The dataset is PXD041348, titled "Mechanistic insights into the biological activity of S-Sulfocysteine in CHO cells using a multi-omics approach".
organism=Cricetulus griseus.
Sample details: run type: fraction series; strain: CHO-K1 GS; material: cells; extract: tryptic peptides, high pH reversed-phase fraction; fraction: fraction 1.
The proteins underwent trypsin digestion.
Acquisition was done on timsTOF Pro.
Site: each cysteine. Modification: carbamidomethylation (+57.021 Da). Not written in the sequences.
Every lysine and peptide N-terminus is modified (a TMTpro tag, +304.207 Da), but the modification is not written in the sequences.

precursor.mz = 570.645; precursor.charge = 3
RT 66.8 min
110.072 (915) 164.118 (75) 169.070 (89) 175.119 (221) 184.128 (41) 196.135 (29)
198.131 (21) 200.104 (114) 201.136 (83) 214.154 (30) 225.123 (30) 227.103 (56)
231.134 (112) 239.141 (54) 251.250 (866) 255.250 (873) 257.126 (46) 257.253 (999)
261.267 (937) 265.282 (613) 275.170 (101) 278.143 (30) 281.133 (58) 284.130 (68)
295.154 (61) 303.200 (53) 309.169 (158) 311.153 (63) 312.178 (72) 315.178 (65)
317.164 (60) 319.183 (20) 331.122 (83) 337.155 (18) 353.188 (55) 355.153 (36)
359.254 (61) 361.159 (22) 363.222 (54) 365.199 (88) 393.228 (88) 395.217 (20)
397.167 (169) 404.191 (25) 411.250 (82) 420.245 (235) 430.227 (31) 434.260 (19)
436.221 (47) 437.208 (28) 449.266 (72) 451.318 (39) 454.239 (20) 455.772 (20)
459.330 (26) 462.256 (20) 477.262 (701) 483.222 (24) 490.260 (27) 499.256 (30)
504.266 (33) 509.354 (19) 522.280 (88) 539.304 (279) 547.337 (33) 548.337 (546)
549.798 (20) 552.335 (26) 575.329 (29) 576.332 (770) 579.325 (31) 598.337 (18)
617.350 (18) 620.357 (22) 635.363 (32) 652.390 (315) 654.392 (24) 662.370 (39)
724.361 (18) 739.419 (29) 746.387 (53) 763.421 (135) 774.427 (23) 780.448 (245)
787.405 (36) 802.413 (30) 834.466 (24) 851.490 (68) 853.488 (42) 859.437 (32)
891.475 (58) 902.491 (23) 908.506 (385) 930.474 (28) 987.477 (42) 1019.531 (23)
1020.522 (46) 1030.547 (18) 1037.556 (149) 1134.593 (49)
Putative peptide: DGVPEGAQLQVHR [almost certain, 99%]
Modifications: only the fixed ones
Elemental formula: C67[13C]7H121N21[15N]2O23
Theoretical neutral mass: 1708.9181 Da
Matched intensity: 46%
Backbone bonds with an ion: 12 of 12
Residues whose order the peaks leave open: none
Fragment matches: imm H (110.07), y1 (175.12), int AQ (200.10), int PE (227.10), int GAQ (257.13), y2-17 (295.15), y2 (312.18), y3 (411.25), b1 (420.25), a2 (449.27), b2 (477.26), int PEGAQ (483.22), y4-17 (522.28), y4 (539.30), a3 (548.34), b3 (576.33), y11(2+) (617.35), y5-17 (635.36), y5 (652.39), y6-17 (763.42), a5 (774.43), y6 (780.45), b5 (802.41), y7-17 (834.47), y7 (851.49), b6 (859.44), y8-17 (891.48), a7 (902.49), y8 (908.51), b7 (930.47), y9-18 (1019.53), y9-17 (1020.52), y9 (1037.56), y10 (1134.59)